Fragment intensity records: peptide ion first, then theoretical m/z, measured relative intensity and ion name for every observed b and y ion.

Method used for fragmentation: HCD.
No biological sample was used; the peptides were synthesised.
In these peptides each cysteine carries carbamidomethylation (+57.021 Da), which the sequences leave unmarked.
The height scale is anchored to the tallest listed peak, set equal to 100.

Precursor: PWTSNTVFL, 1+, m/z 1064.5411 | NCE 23
284.1393 6 <b2>
385.1870 16 <b3>
472.2191 7 <b4>
586.2620 14 <b5>
680.3614 5 <y6>
687.3097 28 <b6>
781.4091 8 <y7>
786.3781 100 <b7>
933.4465 57 <b8>

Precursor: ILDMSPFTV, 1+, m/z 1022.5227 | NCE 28
219.1339 10 <y2>
342.2024 21 <b3>
463.2551 100 <y4>
550.2871 20 <y5>
560.2748 15 <b5>
657.3276 6 <b6>
804.3961 6 <b7>
905.4437 5 <b8>

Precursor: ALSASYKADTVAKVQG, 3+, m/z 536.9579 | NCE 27
185.1284 29 <b2>
204.0979 6 <y2>
272.1605 5 <b3>
303.1663 5 <y3>
343.1976 1 <b4>
430.2296 2 <b5>
431.2613 3 <y4>
502.2984 14 <y5>
508.7904 5 <y10++>
590.3220 5 <y11++>
601.3668 4 <y6>
633.8381 16 <y12++>
669.3566 18 <y13++>
702.4145 3 <y7>
712.8726 100 <y14++>
767.4172 1 <b15++>
769.4147 3 <y15++>
817.4414 3 <y8>
888.4785 5 <y9>
1008.4996 1 <b10>
1016.5735 1 <y10>